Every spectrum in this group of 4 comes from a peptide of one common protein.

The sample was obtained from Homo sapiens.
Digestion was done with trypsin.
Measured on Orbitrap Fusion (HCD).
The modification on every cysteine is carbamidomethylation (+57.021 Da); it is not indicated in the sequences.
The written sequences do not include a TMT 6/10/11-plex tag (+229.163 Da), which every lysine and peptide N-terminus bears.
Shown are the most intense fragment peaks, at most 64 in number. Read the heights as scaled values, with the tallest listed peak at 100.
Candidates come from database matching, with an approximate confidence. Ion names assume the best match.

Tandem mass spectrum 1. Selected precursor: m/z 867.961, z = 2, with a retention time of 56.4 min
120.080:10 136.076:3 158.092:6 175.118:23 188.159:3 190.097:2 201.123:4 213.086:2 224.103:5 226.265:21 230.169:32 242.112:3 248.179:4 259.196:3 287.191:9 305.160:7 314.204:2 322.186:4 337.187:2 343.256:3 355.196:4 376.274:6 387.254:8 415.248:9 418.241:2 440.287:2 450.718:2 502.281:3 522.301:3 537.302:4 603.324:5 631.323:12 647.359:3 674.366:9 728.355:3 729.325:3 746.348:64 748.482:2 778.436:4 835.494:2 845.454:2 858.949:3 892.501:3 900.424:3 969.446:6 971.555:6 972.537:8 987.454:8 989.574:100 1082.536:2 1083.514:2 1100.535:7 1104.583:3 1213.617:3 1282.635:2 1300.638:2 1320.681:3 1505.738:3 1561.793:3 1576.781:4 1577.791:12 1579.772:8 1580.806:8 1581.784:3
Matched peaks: y9+ (989.574) | b5+ (746.348) | intact tag (230.169) | y1+ (175.118) | b4+ (631.323) | Imm-F (120.080) | b1+ (287.191) | b2+ (415.248) | b8+ (987.454) | a2+ (387.254) | y9-NH3+ (972.537) | y2-NH3+ (305.160) | b9+ (1100.535) | b8-H2O+ (969.446) | y1-NH3+ (158.092) | y9-H2O+ (971.555) | a4+ (603.324) | internal PGS-H2O (224.103) | internal PGSL (355.196) | internal SL (201.123) | y2+ (322.186) | a1+ (259.196) | y12+ (1320.681) | internal PGS (242.112) | y4+ (522.301) | b7+ (900.424) | b3+ (502.281) | p-H2O++ (858.949) | b5-NH3+ (729.325) | b10+ (1213.617) | b11+ (1300.638) | b9-NH3+ (1083.514) | b9-H2O+ (1082.536) | internal DP (213.086) | y3-NH3+ (418.241) | b11-H2O+ (1282.635) | y7+ (835.494) | internal SLL (314.204)
Match: GQSEDPGSLLSLFR
Confidence: 99%

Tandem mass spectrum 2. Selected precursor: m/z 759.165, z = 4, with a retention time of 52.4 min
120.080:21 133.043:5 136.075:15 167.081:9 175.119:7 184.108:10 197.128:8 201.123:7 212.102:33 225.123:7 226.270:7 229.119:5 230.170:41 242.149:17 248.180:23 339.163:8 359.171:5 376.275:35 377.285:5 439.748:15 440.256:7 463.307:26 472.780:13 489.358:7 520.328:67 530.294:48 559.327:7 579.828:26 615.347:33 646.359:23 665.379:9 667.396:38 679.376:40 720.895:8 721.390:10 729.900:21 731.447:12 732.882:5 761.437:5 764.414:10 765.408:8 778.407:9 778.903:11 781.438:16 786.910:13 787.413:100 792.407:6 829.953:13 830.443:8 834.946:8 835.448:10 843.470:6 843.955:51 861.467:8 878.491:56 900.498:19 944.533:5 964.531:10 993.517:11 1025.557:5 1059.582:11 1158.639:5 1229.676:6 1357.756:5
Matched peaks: b10++ (787.413) | y3+ (520.328) | y6+ (878.491) | b11++ (843.955) | b5++ (530.294) | intact tag (230.170) | b8++ (679.376) | y4+ (667.396) | y1+ (376.275) | b7++ (615.347) | internal PN (212.102) | b6++ (579.828) | y2+ (463.307) | b9++ (729.900) | Imm-F (120.080) | b12++ (900.498) | internal LQ (242.149) | y5+ (781.438) | y6++ (439.748) | b4++ (472.780) | y13-H2O++ (829.953) | b5+ (1059.582) | b10-NH3++ (778.903) | y7+ (993.517) | b13++ (964.531) | y5-NH3+ (764.414) | b9-NH3++ (721.390) | b11-NH3++ (835.448) | internal PN-CO (184.108) | b10-H2O++ (778.407) | y6-NH3+ (861.467) | b9-H2O++ (720.895) | b11-H2O++ (834.946) | y13-NH3++ (830.443) | internal DL-CO (201.123) | b7+ (1229.676) | b6+ (1158.639) | internal PNF (359.171) | internal DL (229.119)
Match: NQKDDVAQTDLLQIDPNFGSK
Confidence: 99%

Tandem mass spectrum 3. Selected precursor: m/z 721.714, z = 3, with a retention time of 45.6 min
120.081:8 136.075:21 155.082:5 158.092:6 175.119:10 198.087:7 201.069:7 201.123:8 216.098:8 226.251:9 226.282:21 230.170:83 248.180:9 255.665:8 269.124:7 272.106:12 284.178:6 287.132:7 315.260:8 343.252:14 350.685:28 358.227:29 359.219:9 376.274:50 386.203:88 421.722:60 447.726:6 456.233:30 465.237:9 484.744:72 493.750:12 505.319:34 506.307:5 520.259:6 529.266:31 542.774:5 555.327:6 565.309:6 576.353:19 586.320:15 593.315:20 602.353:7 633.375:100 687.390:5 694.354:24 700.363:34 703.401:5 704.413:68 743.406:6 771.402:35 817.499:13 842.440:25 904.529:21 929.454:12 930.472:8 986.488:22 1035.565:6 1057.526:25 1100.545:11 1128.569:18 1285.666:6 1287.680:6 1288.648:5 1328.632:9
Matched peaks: y4+ (633.375) | intact tag (230.170) | y5+ (704.413) | y1+ (376.274) | b5+ (771.402) | y2+ (505.319) | b4+ (700.363) | b1+ (358.227) | b6+ (842.440) | b9+ (1057.526) | b8+ (986.488) | y7+ (904.529) | y3+ (576.353) | b10+ (1128.569) | b3+ (586.320) | y6+ (817.499) | b12-H2O+ (1328.632) | internal ASG (216.098) | internal SL (201.123) | internal AASG (287.132) | internal ASG-H2O (198.087) | y8+ (1035.565) | a5+ (743.406) | y5-NH3+ (687.390)
Match: QPMNAASGAAMSLAGAEK
Confidence: 99%

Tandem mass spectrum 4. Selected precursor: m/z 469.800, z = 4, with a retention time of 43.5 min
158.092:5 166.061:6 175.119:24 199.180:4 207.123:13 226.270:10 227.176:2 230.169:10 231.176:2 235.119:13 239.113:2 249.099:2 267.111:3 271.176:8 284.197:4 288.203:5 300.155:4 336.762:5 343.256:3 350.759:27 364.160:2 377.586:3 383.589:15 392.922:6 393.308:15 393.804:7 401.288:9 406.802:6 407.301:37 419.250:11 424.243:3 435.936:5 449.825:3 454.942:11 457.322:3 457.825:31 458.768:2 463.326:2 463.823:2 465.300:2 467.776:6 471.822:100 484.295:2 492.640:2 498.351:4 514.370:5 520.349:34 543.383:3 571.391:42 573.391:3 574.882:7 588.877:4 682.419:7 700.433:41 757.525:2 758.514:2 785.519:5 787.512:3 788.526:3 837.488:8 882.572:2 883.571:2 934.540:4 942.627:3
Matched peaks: b4++ (471.822) | y5+ (571.391) | y6+ (700.433) | b3++ (407.301) | b5++ (520.349) | b2++ (350.759) | y1+ (175.119) | internal PH-CO (207.123) | internal PH (235.119) | b8+++ (454.942) | y7++ (419.250) | intact tag (230.169) | y3+ (401.288) | y2-NH3+ (271.176) | y7+ (837.488) | y6-H2O+ (682.419) | b6+++ (392.922) | y8++ (467.776) | y2+ (288.203) | b7+++ (435.936) | y4+ (514.370) | y1-NH3+ (158.092) | internal EGL (300.155) | internal GLL (284.197) | b6++ (588.877) | internal LL-CO (199.180) | y8+ (934.540) | internal HE (267.111) | b1+ (343.256) | internal LL (227.176) | y8-H2O++ (458.768) | internal HE-H2O (249.099) | internal HE-CO (239.113) | b9+++ (492.640) | internal EPH (364.160) | p-H2O++++ (465.300)
Match: LKLEPHEGLLLR
Confidence: 99%

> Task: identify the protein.
Amino acid transporter heavy chain SLC3A2 (SLC3A2, P08195).

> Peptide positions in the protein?
QPMNAASGAAMSLAGAEK (123-140), NQKDDVAQTDLLQIDPNFGSK (267-287), GQSEDPGSLLSLFR (511-524), LKLEPHEGLLLR (614-625).

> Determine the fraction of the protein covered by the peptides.
Of the 630 residues in the protein, the peptides cover 65, or 10%.